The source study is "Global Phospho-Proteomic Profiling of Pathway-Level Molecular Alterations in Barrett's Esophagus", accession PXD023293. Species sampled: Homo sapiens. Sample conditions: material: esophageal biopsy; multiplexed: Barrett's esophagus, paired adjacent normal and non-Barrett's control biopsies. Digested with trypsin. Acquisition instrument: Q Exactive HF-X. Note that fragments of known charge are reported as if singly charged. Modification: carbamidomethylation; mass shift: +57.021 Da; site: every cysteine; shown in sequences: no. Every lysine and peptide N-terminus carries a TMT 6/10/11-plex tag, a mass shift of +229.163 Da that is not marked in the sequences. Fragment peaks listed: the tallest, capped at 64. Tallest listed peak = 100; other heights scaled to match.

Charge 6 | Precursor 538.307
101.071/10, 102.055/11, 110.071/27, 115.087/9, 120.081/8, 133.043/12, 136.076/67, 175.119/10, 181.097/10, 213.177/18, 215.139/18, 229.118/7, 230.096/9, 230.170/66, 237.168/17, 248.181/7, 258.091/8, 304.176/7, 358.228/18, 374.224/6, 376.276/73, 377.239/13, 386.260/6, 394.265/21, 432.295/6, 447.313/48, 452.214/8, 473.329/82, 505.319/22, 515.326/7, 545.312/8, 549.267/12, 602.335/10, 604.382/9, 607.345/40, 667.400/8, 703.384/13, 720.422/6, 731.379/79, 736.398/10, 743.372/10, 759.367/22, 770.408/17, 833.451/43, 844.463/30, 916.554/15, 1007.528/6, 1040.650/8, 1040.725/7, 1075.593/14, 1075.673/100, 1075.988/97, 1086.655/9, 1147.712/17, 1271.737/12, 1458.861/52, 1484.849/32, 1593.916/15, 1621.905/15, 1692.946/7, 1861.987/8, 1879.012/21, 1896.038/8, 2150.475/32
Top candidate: EAEKLGQGVNHAADQAGKEVEK - 99%
Modifications: only the fixed ones; Chemical formula: C128[13C]16H238N34[15N]4O44; Theoretical neutral mass: 3223.7972 Da; Share of listed intensity explained: 26%; Cleavages seen: 12 of 21; Protein match: Suprabasin (SBSN, Q6UWP8); Species: Homo sapiens; Neutral mass: 3223.798 Da
Assigned peaks:
376.276: y1 +K
505.319: y2 +E
604.382: y3 +V
1147.712: y6 +GKE
916.554: b4
515.326: b5^2+ +L
1086.655: b6 +G
1271.737: b8 +QG
1484.849: b10 +VN
1621.905: b11 +H
1692.946: b12 +A
1879.012: b14 +AD
1861.987: b14-NH3
1593.916: a11
101.071: immonium Q
102.055: immonium E
110.071: immonium H
230.170: intact tag